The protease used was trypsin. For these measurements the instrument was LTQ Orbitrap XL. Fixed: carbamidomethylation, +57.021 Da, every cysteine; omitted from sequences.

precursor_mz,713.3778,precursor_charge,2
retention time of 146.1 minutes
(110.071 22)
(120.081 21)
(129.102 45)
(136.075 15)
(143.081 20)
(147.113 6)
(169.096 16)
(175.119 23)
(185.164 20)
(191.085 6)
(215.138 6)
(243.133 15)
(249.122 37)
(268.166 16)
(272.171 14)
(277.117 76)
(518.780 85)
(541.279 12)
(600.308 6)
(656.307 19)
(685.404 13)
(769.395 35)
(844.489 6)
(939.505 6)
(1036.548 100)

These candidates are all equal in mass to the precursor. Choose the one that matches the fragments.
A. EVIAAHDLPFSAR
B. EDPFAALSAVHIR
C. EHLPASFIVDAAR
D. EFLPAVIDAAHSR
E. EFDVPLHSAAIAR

D

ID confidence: 99%
Ion assignments: 1036.548 -> y10+ | 518.780 -> y10++ | 277.117 -> b2+ | 249.122 -> a2+ | 769.395 -> y7+ | 175.119 -> y1+ | 110.071 -> H immonium | 120.081 -> F immonium | 143.081 -> internal-AA | 656.307 -> y6+ | 169.096 -> internal-PA | 268.166 -> internal-PAV | 541.279 -> y5+ | 939.505 -> y9+